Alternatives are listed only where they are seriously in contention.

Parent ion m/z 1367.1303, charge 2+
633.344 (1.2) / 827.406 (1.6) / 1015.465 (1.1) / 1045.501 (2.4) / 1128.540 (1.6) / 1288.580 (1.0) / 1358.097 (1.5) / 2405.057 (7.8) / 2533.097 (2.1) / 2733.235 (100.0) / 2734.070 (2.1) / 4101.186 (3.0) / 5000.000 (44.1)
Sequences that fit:
- SLQPSQWGMLC[+57.0215]PSDTPEGEGC[+57.0215]GLVK, fairly high
Formula: C115H181N31O40S3
Intensity explained: 71%
Bonds covered: 8 of 24
Neutral mass: 2732.246 Da
Order not fixed by the main ion series: S1-L2, P4-W7, G8-M9, P12-T15, P16-E19, G20-K25
Annotation: 633.344 (y6) | 827.406 (b7) | 1015.465 (b9) | 1045.501 (y10) | 1128.540 (b10) | 1288.580 (b11) | 1358.097 (p-18^2) | 2405.057 (y22) | 2533.097 (y23) | 2733.235 (p)

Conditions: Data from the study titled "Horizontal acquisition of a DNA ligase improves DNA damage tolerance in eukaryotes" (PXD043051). Species of origin: Adineta vaga. Sample details: material: whole animal soluble protein extract. The enzyme used for digestion was trypsin. Spectrometer: timsTOF Pro.